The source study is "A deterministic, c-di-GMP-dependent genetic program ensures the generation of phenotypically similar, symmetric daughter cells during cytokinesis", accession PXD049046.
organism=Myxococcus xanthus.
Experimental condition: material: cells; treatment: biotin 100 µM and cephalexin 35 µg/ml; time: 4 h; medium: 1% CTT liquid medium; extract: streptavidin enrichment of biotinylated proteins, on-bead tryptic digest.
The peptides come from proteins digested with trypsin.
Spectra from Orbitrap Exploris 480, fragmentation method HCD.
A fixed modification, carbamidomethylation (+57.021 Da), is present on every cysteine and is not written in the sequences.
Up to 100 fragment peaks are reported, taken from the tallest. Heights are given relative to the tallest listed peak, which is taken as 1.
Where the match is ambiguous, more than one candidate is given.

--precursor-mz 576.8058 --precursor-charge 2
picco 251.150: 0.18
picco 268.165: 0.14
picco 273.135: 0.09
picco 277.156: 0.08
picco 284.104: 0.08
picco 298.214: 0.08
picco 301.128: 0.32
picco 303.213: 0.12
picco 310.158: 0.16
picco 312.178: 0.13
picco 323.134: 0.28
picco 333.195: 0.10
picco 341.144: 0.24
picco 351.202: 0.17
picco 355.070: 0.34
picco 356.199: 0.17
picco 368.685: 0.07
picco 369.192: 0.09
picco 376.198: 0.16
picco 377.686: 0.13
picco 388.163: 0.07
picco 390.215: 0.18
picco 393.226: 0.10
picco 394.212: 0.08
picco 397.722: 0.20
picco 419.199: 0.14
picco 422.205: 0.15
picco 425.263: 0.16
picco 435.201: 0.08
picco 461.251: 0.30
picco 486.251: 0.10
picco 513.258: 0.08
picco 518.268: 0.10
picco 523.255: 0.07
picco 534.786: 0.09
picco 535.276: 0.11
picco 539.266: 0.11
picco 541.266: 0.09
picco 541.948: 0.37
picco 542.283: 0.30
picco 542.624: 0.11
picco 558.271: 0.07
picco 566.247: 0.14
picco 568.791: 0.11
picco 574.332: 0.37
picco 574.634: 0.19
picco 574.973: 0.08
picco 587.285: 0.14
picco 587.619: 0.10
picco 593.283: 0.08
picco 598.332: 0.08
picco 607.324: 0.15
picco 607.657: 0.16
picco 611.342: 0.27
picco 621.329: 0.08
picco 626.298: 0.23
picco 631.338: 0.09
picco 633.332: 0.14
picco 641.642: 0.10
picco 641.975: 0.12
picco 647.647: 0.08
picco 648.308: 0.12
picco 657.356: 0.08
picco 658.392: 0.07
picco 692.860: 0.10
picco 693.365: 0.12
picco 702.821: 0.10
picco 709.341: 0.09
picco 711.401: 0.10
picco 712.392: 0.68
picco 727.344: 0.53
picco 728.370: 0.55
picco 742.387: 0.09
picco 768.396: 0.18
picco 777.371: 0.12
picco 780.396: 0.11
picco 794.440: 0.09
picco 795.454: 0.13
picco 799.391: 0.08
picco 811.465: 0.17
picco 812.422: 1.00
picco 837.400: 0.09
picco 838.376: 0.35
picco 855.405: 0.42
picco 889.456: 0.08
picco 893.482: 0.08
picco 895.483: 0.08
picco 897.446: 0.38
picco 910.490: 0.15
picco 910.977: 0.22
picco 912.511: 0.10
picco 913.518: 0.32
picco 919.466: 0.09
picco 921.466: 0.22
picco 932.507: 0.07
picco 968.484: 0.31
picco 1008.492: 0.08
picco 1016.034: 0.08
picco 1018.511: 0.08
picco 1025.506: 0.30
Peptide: ALIQTSGMFGK (prob. 90%)
Mods: none | Formula: C51H85N13O15S | Calculated mass: 1151.6009 Da | Mass error: -3.3 ppm | Share of listed intensity explained: 16% | Backbone bonds with an ion: 6 of 10 | Protein match: Lipoprotein (HNV28_15285, A0A7Y4IIE8) | Location: 303-313 | Species: Myxococcus xanthus | Measured neutral mass: 1151.597 Da
Ions assigned:
ion	m/z
b3	298.214
y3-H2O	333.195
y3	351.202
y8-H2O++	419.199
y5	539.266
y6	626.298
y7-H2O	709.341
y7	727.344
y8-H2O	837.400
y8-NH3	838.376
y8	855.405
y9	968.484